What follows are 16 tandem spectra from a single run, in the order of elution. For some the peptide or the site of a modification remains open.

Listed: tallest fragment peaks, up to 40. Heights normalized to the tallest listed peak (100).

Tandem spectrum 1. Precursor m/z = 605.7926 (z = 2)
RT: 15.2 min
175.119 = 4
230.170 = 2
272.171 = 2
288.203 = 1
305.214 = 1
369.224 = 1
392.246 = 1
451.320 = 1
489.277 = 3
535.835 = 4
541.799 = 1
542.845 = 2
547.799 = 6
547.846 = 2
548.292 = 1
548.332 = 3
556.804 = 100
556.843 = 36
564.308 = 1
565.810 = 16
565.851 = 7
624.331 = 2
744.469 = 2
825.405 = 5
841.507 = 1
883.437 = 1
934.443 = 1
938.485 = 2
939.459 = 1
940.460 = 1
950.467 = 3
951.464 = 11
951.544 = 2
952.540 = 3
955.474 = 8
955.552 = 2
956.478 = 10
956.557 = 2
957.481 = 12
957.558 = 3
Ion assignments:
* 175.119 = y1 +R
* 288.203 = y2 +L
* 489.277 = y4 +SN
* 392.246 = b1 +[+304.2071]-S
* 624.331 = b3-H3PO4
* 825.405 = b5-H3PO4
* 938.485 = b6-H3PO4
* 556.804 = parent-H3PO4++
* 305.214 = tag ion
Proposed sequence: [+304.2071]-SYS[+79.9663]SNLR (0.90)

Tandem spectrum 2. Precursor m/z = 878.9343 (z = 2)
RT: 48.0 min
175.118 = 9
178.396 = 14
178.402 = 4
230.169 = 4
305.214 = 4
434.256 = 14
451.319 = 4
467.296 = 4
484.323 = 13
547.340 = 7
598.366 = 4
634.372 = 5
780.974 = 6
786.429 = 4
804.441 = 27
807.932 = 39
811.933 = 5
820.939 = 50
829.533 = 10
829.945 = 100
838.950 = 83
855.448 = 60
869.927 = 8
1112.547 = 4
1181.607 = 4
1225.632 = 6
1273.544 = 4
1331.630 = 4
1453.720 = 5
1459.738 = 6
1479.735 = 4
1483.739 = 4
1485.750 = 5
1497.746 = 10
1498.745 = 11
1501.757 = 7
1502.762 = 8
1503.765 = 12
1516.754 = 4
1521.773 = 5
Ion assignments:
* 175.118 = y1 +R
* 484.323 = y4 +PIV
* 598.366 = y5 +N
* 855.448 = y7 +PC[+57.0215]
* 434.256 = b1 +[+304.2071]-E
* 547.340 = b2 +L
* 634.372 = b3 +S
* 1273.544 = b8
* 467.296 = y4-NH3
* 1112.547 = y10-H3PO4
* 1225.632 = y11-H3PO4
* 804.441 = b5-H3PO4
* 829.945 = parent-H3PO4++
* 869.927 = parent-H2O++
* 305.214 = tag ion
Proposed sequence: [+304.2071]-ELSTS[+79.9663]PC[+57.0215]NPIVR (0.90); alternatively [+304.2071]-ELST[+79.9663]SPC[+57.0215]NPIVR (0.10)
The peaks do not settle the modification site.

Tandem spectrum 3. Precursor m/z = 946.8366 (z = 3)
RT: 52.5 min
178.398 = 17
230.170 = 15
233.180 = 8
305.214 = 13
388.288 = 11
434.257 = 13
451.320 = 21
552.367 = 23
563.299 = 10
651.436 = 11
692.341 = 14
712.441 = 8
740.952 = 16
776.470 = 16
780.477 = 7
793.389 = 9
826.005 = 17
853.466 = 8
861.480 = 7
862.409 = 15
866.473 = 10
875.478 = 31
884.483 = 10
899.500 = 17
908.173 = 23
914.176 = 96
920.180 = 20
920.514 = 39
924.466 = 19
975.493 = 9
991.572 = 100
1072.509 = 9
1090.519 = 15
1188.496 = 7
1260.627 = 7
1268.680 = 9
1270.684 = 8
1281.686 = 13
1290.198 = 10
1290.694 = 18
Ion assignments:
* 451.320 = y1 +K[+304.2071]
* 552.367 = y2 +T
* 651.436 = y3 +V
* 780.477 = y4 +E
* 991.572 = y6 +PN
* 712.441 = y7++ +K[+304.2071]
* 740.952 = y8++ +G
* 776.470 = y9++ +A
* 826.005 = y10++ +V
* 434.257 = b1 +[+304.2071]-E
* 563.299 = b2 +E
* 692.341 = b3 +E
* 793.389 = b4 +T
* 1188.496 = b7 +S[+79.9663]ID
* 924.466 = b11++
* 862.409 = b5-H3PO4
* 975.493 = b6-H3PO4
* 1090.519 = b7-H3PO4
* 1260.627 = b9-H3PO4
* 875.478 = b11-H3PO4++
* 914.176 = parent-H3PO4+++
* 305.214 = tag ion
Proposed sequence: [+304.2071]-EEETS[+79.9663]IDVAGK[+304.2071]PNEVTK[+304.2071] (0.98)

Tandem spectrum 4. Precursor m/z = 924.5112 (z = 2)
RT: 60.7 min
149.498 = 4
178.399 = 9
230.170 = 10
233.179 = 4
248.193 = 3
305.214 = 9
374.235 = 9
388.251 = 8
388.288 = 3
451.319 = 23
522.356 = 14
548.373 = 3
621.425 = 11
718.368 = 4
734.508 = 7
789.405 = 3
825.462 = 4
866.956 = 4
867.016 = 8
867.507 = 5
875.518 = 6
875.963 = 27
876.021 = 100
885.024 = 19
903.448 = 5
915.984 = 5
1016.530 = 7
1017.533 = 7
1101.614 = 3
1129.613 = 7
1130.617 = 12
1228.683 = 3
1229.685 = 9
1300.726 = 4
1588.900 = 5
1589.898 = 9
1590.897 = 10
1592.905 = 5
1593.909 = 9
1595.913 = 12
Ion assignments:
* 451.319 = y1 +K[+304.2071]
* 522.356 = y2 +A
* 621.425 = y3 +V
* 734.508 = y4 +I
* 718.368 = b5-H3PO4
* 789.405 = b6-H3PO4
* 903.448 = b7-H3PO4
* 1016.530 = b8-H3PO4
* 1129.613 = b9-H3PO4
* 1228.683 = b10-H3PO4
* 875.518 = parent-H3PO4++
* 915.984 = parent-NH3++
* 305.214 = tag ion
* 1017.533 = b8-H3PO4 M+1
Proposed sequence: [+304.2071]-S[+79.9663]GASEANLIVAK[+304.2071] (0.75); alternatively [+304.2071]-SGAS[+79.9663]EANLIVAK[+304.2071] (0.25)
The peaks do not settle the modification site.

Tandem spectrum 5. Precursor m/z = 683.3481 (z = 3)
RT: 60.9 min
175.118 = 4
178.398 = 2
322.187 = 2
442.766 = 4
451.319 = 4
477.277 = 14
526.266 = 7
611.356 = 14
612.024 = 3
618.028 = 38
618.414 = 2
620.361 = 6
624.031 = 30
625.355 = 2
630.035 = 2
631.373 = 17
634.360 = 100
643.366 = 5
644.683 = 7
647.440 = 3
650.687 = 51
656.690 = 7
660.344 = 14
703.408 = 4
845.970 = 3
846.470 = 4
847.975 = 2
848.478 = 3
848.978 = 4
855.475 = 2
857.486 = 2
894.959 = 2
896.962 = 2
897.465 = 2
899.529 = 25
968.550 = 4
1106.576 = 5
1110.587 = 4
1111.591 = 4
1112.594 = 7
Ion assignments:
* 175.118 = y1 +R
* 703.408 = y6
* 899.529 = y8 +PV
* 660.344 = y11++ +PRS[+79.9663]
* 968.550 = y9-H3PO4
* 611.356 = y11-H3PO4++
* 631.373 = b4-H3PO4
* 442.766 = b6-H3PO4++
* 526.266 = b7-H3PO4++
* 650.687 = parent-H3PO4+++
Proposed sequence: [+304.2071]-GSLS[+79.9663]PRS[+79.9663]PVSSLQIR (0.85); alternatively anything else (0.15)

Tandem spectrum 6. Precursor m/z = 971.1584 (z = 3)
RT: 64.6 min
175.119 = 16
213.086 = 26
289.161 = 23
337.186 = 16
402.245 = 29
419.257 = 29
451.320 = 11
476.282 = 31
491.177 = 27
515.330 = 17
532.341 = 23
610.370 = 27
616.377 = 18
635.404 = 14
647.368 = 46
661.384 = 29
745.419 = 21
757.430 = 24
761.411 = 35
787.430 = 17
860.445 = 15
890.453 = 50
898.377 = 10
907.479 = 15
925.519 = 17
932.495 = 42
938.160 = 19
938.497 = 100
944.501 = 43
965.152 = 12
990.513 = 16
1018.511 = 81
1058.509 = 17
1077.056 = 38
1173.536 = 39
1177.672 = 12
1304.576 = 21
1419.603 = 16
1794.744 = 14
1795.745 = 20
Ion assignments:
* 175.119 = y1 +R
* 476.282 = y4 +LST
* 787.430 = y7 +PVD
* 610.370 = y8++ +K[+304.2071]
* 1077.056 = y17++
* 661.384 = b4-H3PO4
* 938.497 = parent-H3PO4+++
* 965.152 = parent-H2O+++
Proposed sequence: [+304.2071]-SISS[+79.9663]PSVSSETMDK[+304.2071]PVDLSTR (0.65); alternatively [+304.2071]-SIS[+79.9663]SPSVSSETMDK[+304.2071]PVDLSTR (0.15); alternatively [+304.2071]-S[+79.9663]ISSPSVSSETMDK[+304.2071]PVDLSTR (0.05)
The peaks do not settle the modification site.

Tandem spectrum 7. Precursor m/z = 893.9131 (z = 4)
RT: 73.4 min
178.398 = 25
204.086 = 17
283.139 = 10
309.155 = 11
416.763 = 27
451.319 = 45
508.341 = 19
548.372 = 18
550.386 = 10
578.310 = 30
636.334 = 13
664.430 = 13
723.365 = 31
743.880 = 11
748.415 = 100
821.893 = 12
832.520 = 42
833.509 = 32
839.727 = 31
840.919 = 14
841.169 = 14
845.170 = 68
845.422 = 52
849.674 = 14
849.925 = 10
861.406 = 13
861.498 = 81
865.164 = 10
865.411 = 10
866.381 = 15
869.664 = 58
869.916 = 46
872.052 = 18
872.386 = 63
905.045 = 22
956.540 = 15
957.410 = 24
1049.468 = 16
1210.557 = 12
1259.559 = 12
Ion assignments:
* 451.319 = y1 +K[+304.2071]
* 550.386 = y2 +V
* 664.430 = y3 +N
* 832.520 = y5 +PA
* 416.763 = y5++
* 636.334 = b3 +[+304.2071]-MAE
* 723.365 = b4 +S
* 1049.468 = b7-H3PO4
Proposed sequence: [+304.2071]-MAESPC[+57.0215]S[+79.9663]PSGQQPPS[+79.9663]PPSPDELPANVK[+304.2071] (0.35); alternatively [+304.2071]-MAESPC[+57.0215]S[+79.9663]PSGQQPPSPPS[+79.9663]PDELPANVK[+304.2071] (0.30); alternatively [+304.2071]-MAESPC[+57.0215]S[+79.9663]PS[+79.9663]GQQPPSPPSPDELPANVK[+304.2071] (0.10); alternatively [+304.2071]-MAESPC[+57.0215]SPSGQQPPS[+79.9663]PPS[+79.9663]PDELPANVK[+304.2071] (0.05); alternatively anything else (0.20)
The peaks do not settle the modification site.

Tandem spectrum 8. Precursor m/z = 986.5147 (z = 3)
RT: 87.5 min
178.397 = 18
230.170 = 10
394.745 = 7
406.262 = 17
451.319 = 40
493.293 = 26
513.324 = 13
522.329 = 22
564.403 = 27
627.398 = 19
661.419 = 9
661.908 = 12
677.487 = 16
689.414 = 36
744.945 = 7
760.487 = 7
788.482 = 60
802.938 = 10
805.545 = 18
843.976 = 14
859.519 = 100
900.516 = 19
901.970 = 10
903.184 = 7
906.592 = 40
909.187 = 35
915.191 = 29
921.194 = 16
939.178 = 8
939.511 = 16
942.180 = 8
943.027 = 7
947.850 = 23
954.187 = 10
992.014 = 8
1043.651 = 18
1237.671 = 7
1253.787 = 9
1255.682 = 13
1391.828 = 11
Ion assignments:
* 451.319 = y1 +K[+304.2071]
* 564.403 = y2 +L
* 677.487 = y3 +L
* 805.545 = y4 +Q
* 906.592 = y5 +T
* 1043.651 = y6 +H
* 522.329 = y6++
* 1253.787 = y8 +PL
* 627.398 = y8++
* 802.938 = y11++ +PSS[+79.9663]
* 406.262 = b1 +[+304.2071]-T
* 493.293 = b2 +S
* 689.414 = b4 +PV
* 788.482 = b5 +V
* 859.519 = b6 +A
* 513.324 = y6-H2O++
* 661.908 = y9-H3PO4++
* 901.970 = y13-H3PO4++
* 1255.682 = b10-H3PO4
* 661.419 = a4
* 760.487 = a5
Proposed sequence: [+304.2071]-TSPVVAPTS[+79.9663]EPSS[+79.9663]PLHTQLLK[+304.2071] (0.90); alternatively [+304.2071]-TSPVVAPT[+79.9663]SEPSS[+79.9663]PLHTQLLK[+304.2071] (0.05)
The peaks do not settle the modification site.

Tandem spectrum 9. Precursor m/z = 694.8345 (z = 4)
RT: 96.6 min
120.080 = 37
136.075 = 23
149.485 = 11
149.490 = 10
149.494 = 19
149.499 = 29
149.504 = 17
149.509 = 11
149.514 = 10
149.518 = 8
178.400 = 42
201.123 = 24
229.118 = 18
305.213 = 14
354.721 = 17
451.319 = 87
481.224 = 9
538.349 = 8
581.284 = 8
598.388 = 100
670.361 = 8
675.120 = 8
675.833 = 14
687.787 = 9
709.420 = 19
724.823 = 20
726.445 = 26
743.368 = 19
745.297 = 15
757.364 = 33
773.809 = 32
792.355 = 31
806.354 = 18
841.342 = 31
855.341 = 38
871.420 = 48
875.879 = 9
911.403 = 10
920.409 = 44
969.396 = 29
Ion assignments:
* 451.319 = y1 +K[+304.2071]
* 598.388 = y2 +F
* 726.445 = y3 +Q
* 687.787 = b8++
* 745.297 = b9++ +D
* 773.809 = b10++ +G
* 855.341 = b11++ +Y
* 969.396 = b13++ +ID
* 709.420 = y3-NH3
* 581.284 = b7-H3PO4++
* 724.823 = b10-H3PO4++
* 806.354 = b11-H3PO4++
* 920.409 = b13-H3PO4++
* 201.123 = int(ID-CO)
* 229.118 = int(ID)
* 120.080 = Imm-F
* 136.075 = Imm-Y
* 305.213 = tag ion
Proposed sequence: [+304.2071]-YSRLS[+79.9663]S[+79.9663]TDDGYIDLQFK[+304.2071] (0.20); alternatively [+304.2071]-YS[+79.9663]RLS[+79.9663]STDDGYIDLQFK[+304.2071] (0.20); alternatively [+304.2071]-YS[+79.9663]RLSS[+79.9663]TDDGYIDLQFK[+304.2071] (0.15); alternatively [+304.2071]-YSRLS[+79.9663]ST[+79.9663]DDGYIDLQFK[+304.2071] (0.05); alternatively anything else (0.40)
The peaks do not settle the modification site.

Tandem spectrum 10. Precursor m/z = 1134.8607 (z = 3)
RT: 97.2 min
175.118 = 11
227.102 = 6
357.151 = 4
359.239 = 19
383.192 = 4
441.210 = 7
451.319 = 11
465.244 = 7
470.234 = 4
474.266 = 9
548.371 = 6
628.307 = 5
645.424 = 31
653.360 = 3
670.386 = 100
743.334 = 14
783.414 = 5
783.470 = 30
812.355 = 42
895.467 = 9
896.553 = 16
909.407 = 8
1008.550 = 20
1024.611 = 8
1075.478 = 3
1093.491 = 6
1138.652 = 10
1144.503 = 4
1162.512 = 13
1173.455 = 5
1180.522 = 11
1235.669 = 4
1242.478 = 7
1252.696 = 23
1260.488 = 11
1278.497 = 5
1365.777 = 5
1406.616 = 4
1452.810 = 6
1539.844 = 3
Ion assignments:
* 175.118 = y1 +R
* 359.239 = y3 +AI
* 474.266 = y4 +D
* 670.386 = y6 +PV
* 783.470 = y7 +L
* 896.553 = y8 +L
* 1024.611 = y9 +Q
* 1138.652 = y10 +N
* 1252.696 = y11 +N
* 1365.777 = y12 +I
* 1452.810 = y13 +S
* 1539.844 = y14 +S
* 465.244 = b1 +[+304.2071]-C[+57.0215]
* 628.307 = b2 +Y
* 743.334 = b3 +D
* 1278.497 = b8
* 653.360 = y6-NH3
* 1235.669 = y11-NH3
* 812.355 = b4-H3PO4
* 909.407 = b5-H3PO4
* 1093.491 = b7-H3PO4
* 1173.455 = b7-H2O
* 1180.522 = b8-H3PO4
* 1260.488 = b8-H2O
* 1406.616 = b10-H3PO4
* 227.102 = int(PE)
* 357.151 = int(NNQ)
* 383.192 = int(PVDA)
* 470.234 = int(INNQ)
Proposed sequence: [+304.2071]-C[+57.0215]YDS[+79.9663]PPSSPEMNNSSINNQLLPVDAIR (0.98)

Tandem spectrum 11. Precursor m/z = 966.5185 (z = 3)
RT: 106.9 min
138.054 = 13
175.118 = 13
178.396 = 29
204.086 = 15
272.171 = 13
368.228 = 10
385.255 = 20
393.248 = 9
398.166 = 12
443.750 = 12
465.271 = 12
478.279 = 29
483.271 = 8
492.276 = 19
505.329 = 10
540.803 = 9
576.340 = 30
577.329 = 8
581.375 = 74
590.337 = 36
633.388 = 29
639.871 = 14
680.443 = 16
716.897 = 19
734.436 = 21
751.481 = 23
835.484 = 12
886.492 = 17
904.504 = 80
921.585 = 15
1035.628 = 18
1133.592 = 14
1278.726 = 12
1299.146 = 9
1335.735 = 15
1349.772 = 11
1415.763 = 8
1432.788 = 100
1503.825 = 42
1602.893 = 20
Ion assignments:
* 175.118 = y1 +R
* 385.255 = y3 +PL
* 581.375 = y5 +PV
* 680.443 = y6 +V
* 751.481 = y7 +A
* 921.585 = y9 +GL
* 1035.628 = y10 +N
* 1335.735 = y13 +GNE
* 1432.788 = y14 +P
* 716.897 = y14++
* 1503.825 = y15 +A
* 1602.893 = y16 +V
* 505.329 = b2 +[+304.2071]-SL
* 633.388 = b3 +Q
* 734.436 = b4 +T
* 835.484 = b5 +T
* 368.228 = y3-NH3
* 1415.763 = y14-NH3
* 904.504 = b6-H3PO4
* 393.248 = int(PPVV)
* 398.166 = int(PGNE)
Proposed sequence: [+304.2071]-SLQTTS[+79.9663]PPVVAPGNENGLAVPVPLR (0.98)

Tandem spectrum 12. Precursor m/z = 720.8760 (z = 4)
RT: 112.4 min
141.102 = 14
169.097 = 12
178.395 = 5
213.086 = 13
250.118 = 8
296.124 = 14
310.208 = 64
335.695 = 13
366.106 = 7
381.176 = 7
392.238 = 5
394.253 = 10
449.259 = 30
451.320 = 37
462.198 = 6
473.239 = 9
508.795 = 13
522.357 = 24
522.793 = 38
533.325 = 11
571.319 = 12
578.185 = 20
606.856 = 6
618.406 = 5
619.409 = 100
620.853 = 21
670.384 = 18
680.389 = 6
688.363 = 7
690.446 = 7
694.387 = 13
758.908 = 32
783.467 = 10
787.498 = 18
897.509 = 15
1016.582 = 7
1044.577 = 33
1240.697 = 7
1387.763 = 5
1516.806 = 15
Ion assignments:
* 451.320 = y1 +K[+304.2071]
* 522.357 = y2 +A
* 619.409 = y3 +P
* 310.208 = y3++
* 690.446 = y4 +A
* 787.498 = y5 +P
* 394.253 = y5++
* 533.325 = b2 +[+304.2071]-LD
* 670.384 = b3 +H
* 335.695 = b3++
* 783.467 = b4 +I
* 392.238 = b4++
* 897.509 = b5 +N
* 449.259 = b5++
* 1044.577 = b6 +F
* 522.793 = b6++
* 571.319 = b7++ +P
* 1240.697 = b8 +V
* 620.853 = b8++
* 1387.763 = b9 +F
* 694.387 = b9++
* 1516.806 = b10 +E
* 758.908 = b10++
* 1016.582 = a6
* 141.102 = int(PA-CO)
* 169.097 = int(PA)
* 213.086 = int(PD)
* 366.106 = int(PST[+79.9663])
* 381.176 = int(PDPA)
* 473.239 = int(PVFE)
* 578.185 = int(PST[+79.9663]PD)
Proposed sequence: [+304.2071]-LDHINFPVFEPST[+79.9663]PDPAPAK[+304.2071] (0.75); alternatively [+304.2071]-LDHINFPVFEPS[+79.9663]TPDPAPAK[+304.2071] (0.25)
The peaks do not settle the modification site.

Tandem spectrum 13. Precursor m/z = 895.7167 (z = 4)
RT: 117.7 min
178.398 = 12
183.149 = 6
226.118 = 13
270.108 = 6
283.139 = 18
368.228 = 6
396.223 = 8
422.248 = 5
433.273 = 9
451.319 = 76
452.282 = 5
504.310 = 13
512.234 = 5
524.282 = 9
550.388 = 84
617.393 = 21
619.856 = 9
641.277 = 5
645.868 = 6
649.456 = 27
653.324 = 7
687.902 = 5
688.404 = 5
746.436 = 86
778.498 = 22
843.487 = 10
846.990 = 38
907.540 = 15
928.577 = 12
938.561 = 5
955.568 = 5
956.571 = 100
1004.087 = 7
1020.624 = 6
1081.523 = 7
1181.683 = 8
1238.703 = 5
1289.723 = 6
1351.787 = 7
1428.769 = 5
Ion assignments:
* 451.319 = y1 +K[+304.2071]
* 550.388 = y2 +V
* 649.456 = y3 +V
* 778.498 = y4 +E
* 907.540 = y5 +E
* 1020.624 = y6 +L
* 1289.723 = y9 +PGD
* 433.273 = b1 +[+304.2071]-Q
* 504.310 = b2 +A
* 617.393 = b3 +L
* 746.436 = b4 +E
* 843.487 = b5 +P
* 956.571 = b6 +L
* 1181.683 = b8 +PQ
* 1238.703 = b9 +G
* 1351.787 = b10 +I
* 938.561 = b6-H2O
* 928.577 = a6
* 226.118 = int(PQ)
* 270.108 = int(PGD)
* 283.139 = int(PQG)
* 396.223 = int(LPQG)
* 512.234 = int(PGDLE)
* 524.282 = int(PQGIQ)
* 641.277 = int(PGDLEE)
* 653.324 = int(PQGIQE)
Proposed sequence: [+304.2071]-QALEPLPQGIQESLNNSS[+79.9663]PGDLEEVVK[+304.2071] (0.65); alternatively [+304.2071]-QALEPLPQGIQES[+79.9663]LNNSSPGDLEEVVK[+304.2071] (0.15); alternatively [+304.2071]-QALEPLPQGIQESLNNS[+79.9663]SPGDLEEVVK[+304.2071] (0.15)
The peaks do not settle the modification site.

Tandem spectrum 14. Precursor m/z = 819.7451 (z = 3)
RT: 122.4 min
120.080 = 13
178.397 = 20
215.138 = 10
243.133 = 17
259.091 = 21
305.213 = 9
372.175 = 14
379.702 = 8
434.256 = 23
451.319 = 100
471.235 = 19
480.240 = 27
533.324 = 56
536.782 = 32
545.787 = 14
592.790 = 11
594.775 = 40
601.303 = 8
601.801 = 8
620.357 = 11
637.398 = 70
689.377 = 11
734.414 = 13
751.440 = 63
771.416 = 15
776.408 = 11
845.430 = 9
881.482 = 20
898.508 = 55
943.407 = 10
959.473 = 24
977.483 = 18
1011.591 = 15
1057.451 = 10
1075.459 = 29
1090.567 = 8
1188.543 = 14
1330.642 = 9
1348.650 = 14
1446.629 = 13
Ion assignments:
* 451.319 = y1 +K[+304.2071]
* 637.398 = y2 +W
* 751.440 = y3 +N
* 898.508 = y4 +F
* 1011.591 = y5 +I
* 434.256 = b1 +[+304.2071]-E
* 533.324 = b2 +V
* 620.357 = b3 +S
* 1075.459 = b7
* 1188.543 = b8 +L
* 1446.629 = b10 +EE
* 734.414 = y3-NH3
* 881.482 = y4-NH3
* 689.377 = b4-H3PO4
* 776.408 = b5-H3PO4
* 943.407 = b6-H2O
* 977.483 = b7-H3PO4
* 1057.451 = b7-H2O
* 1090.567 = b8-H3PO4
* 1348.650 = b10-H3PO4
* 215.138 = int(LE-CO)
* 243.133 = int(LE)
* 259.091 = int(EE)
* 372.175 = int(LEE)
* 120.080 = Imm-F
* 305.213 = tag ion
Proposed sequence: [+304.2071]-EVSS[+79.9663]SSNLEEIFNWK[+304.2071] (0.70); alternatively [+304.2071]-EVSSS[+79.9663]SNLEEIFNWK[+304.2071] (0.20)
The peaks do not settle the modification site.

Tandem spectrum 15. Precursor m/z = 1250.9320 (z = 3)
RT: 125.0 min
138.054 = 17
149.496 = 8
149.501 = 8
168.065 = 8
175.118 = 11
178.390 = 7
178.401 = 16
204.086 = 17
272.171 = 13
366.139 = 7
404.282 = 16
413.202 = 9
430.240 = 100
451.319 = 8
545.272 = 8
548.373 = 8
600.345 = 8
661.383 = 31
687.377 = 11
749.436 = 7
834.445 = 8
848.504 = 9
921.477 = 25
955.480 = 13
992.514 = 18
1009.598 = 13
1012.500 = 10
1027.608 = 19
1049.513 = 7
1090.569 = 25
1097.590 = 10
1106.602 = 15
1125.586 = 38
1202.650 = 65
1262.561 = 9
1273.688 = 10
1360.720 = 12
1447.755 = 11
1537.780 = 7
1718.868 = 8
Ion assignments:
* 175.118 = y1 +R
* 430.240 = y4 +PGT
* 600.345 = y6 +GI
* 687.377 = y7 +S
* 834.445 = y8 +F
* 921.477 = y9 +S
* 992.514 = y10 +A
* 1202.650 = y12 +PL
* 1273.688 = y13 +A
* 1360.720 = y14 +S
* 1447.755 = y15 +S
* 1718.868 = y18 +PSS
* 404.282 = b1 +[+304.2071]-V
* 955.480 = b6
* 1012.500 = b7 +G
* 1125.586 = b8 +L
* 1537.780 = b12
* 661.383 = b4-H3PO4
* 1027.608 = b8-H3PO4
* 1097.590 = a8
* 413.202 = int(PSID)
Proposed sequence: [+304.2071]-VSTS[+79.9663]PVGLPSIDPSGSS[+79.9663]PSSSSAPLASFSGIPGTR (0.50); alternatively [+304.2071]-VSTS[+79.9663]PVGLPSIDPS[+79.9663]GSSPSSSSAPLASFSGIPGTR (0.15); alternatively [+304.2071]-VSTS[+79.9663]PVGLPSIDPSGS[+79.9663]SPSSSSAPLASFSGIPGTR (0.10); alternatively [+304.2071]-VS[+79.9663]TSPVGLPSIDPSGSS[+79.9663]PSSSSAPLASFSGIPGTR (0.05); alternatively anything else (0.20)
The peaks do not settle the modification site.

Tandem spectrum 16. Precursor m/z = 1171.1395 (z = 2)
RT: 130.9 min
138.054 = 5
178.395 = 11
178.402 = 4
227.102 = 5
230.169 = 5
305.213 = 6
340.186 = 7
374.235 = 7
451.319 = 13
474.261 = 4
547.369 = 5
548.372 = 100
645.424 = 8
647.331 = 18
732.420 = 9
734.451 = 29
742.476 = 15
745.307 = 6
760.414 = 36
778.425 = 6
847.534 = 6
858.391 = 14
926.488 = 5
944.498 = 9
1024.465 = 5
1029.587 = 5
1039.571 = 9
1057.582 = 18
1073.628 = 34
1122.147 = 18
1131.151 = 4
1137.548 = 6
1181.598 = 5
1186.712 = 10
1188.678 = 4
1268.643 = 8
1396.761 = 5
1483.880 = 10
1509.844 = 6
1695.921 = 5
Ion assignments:
* 451.319 = y1 +K[+304.2071]
* 548.372 = y2 +P
* 734.451 = y3 +W
* 847.534 = y4 +I
* 1073.628 = y6 +PE
* 1186.712 = y7 +L
* 1483.880 = y10 +PSI
* 745.307 = b4
* 858.391 = b5 +L
* 1268.643 = b9
* 647.331 = b4-H3PO4
* 760.414 = b5-H3PO4
* 944.498 = b7-H3PO4
* 1024.465 = b7-H2O
* 1057.582 = b8-H3PO4
* 1137.548 = b8-H2O
* 1396.761 = b11-H3PO4
* 1509.844 = b12-H3PO4
* 1695.921 = b13-H3PO4
* 1122.147 = parent-H3PO4++
* 227.102 = int(PE)
* 340.186 = int(ELP)
* 305.213 = tag ion
Proposed sequence: [+304.2071]-S[+79.9663]GSELPSILPEIWPK[+304.2071] (0.80); alternatively [+304.2071]-SGS[+79.9663]ELPSILPEIWPK[+304.2071] (0.20)
The peaks do not settle the modification site.

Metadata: Organism of origin: Homo sapiens. The protease here was trypsin. Run on Orbitrap Fusion Lumos, fragmented with HCD.